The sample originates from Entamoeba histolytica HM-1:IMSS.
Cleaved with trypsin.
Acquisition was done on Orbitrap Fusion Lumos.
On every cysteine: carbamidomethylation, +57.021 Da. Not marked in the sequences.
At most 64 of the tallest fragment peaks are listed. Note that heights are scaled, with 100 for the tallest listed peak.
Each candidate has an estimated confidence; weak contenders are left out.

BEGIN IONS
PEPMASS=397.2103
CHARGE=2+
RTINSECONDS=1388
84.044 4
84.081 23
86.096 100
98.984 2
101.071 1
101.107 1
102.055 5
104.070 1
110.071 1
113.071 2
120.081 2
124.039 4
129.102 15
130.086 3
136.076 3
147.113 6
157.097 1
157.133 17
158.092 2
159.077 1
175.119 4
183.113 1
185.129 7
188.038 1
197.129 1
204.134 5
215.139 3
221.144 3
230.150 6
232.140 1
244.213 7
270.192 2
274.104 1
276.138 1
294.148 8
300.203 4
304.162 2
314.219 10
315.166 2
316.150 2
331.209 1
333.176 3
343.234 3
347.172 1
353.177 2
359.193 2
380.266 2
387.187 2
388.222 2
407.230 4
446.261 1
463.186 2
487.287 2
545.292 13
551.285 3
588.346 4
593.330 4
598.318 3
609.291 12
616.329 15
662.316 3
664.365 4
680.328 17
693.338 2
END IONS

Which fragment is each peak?
- 147.113: y1+ +K
- 294.148: y2+ +M(ox)
- 407.230: y3+ +I
- 609.291: y5+ +SD
- 680.328: y6+ +A
- 185.129: b2+ +IA
- 387.187: b4+ +SD
- 129.102: y1-H2O+
- 130.086: y1-NH3+
- 230.150: y2-CH4SO+
- 276.138: y2-H2O+
- 343.234: y3-CH4SO+
- 545.292: y5-CH4SO+
- 616.329: y6-CH4SO+
- 662.316: y6-H2O+
- 157.133: a2+
- 359.193: a4+
- 159.077: internal-AS
- 274.104: internal-ASD
- 316.150: internal-SDI
- 463.186: internal-SDIM(ox)
- 84.081: K-NH3 immonium
- 86.096: L/I immonium
- 101.107: K immonium

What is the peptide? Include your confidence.
IASDIM(ox)K
Assignment confidence: 99%
Next best: n/a

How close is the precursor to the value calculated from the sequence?
Calculation gives m/z 397.2098, hence an error of +1.1 ppm.

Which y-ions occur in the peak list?
y1, y2, y3, y5 and y6.

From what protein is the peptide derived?
Tubulin beta chain (EHI_049920, C4LUJ0), residues 209 to 215.

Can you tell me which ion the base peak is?
The ion at m/z 86.096 is L/I immonium, corresponding to the immonium ion of leucine or isoleucine.